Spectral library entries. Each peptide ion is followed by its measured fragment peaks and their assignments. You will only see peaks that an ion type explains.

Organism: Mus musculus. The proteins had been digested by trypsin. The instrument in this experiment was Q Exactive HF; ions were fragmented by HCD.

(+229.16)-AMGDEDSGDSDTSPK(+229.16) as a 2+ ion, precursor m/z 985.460
-----
230.171/100.0 intact tag
273.213/21.8 a1+
301.207/32.3 b1+
376.275/16.3 y1+
404.254/3.7 a2+
432.248/20.5 b2+
473.329/64.9 y2+
489.269/2.5 b3+
560.362/10.7 y3+
604.297/30.0 b4+
661.409/18.0 y4+
705.343/3.1 a5+
733.339/7.0 b5+
848.368/26.8 b6+
863.468/8.8 y6+
1107.448/13.9 b9+
1122.550/2.6 y9+
1309.501/9.9 b11+
1497.597/2.8 b13+
-----
Chance of being right: 0.99